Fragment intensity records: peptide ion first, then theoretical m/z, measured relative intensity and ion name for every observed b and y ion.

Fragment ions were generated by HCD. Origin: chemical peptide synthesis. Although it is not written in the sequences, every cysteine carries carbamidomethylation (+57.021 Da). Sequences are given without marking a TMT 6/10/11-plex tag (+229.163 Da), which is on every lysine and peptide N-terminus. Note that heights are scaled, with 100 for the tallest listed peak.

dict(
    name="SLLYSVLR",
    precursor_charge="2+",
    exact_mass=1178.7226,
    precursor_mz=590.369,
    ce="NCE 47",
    peak_list={
    175.119: (100, "y(1)"),
    288.203: (12, "y(2)"),
    317.202: (40, "b(1)"),
    387.271: (4, "y(3)"),
    430.286: (59, "b(2)"),
    474.303: (7, "y(4)"),
    543.370: (76, "b(3)"),
    637.367: (7, "y(5)"),
    706.434: (32, "b(4)"),
    750.451: (5, "y(6)"),
    793.466: (26, "b(5)"),
    863.535: (4, "y(7)"),
    892.534: (3, "b(6)")
}
)

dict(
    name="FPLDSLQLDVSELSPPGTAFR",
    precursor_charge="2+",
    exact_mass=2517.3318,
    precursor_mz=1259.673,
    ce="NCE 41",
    peak_list={
    175.119: (28, "y(1)"),
    322.187: (6, "y(2)"),
    377.239: (100, "b(1)"),
    393.224: (6, "y(3)"),
    474.291: (11, "b(2)"),
    551.294: (7, "y(5)"),
    587.375: (9, "b(3)"),
    648.346: (13, "y(6)"),
    702.402: (59, "b(4)"),
    745.399: (47, "y(7)"),
    789.434: (22, "b(5)"),
    832.431: (12, "y(8)"),
    902.518: (12, "b(6)"),
    945.515: (17, "y(9)"),
    1030.577: (10, "b(7)"),
    1074.558: (5, "y(10)"),
    1161.590: (8, "y(11)"),
    1258.688: (6, "b(9)"),
    1260.658: (24, "y(12)"),
    1375.685: (6, "y(13)")
}
)

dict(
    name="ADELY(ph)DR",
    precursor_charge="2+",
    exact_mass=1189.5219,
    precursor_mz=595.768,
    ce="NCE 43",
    peak_list={
    175.119: (100, "y(1)"),
    290.146: (6, "y(2)"),
    301.207: (12, "b(1)"),
    388.155: (1, "y(5)²⁺"),
    416.234: (50, "b(2)"),
    533.176: (6, "y(3)"),
    545.277: (55, "b(3)"),
    646.260: (15, "y(4)"),
    658.361: (31, "b(4)"),
    775.302: (9, "y(5)"),
    890.329: (6, "y(6)"),
    901.391: (6, "b(5)"),
    1016.418: (14, "b(6)")
}
)

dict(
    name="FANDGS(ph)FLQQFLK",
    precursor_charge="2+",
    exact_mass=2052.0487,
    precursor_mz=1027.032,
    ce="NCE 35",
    peak_list={
    376.276: (100, "y(1)"),
    377.239: (27, "b(1)"),
    448.276: (20, "b(2)"),
    489.360: (34, "y(2)"),
    562.319: (18, "b(3)"),
    636.428: (31, "y(3)"),
    677.346: (67, "b(4)"),
    734.367: (13, "b(5)"),
    764.487: (20, "y(4)"),
    803.397: (15, "y(11)²⁺"),
    892.545: (13, "y(5)"),
    1005.629: (9, "y(6)"),
    1152.698: (15, "y(7)"),
    1319.696: (10, "y(8)")
}
)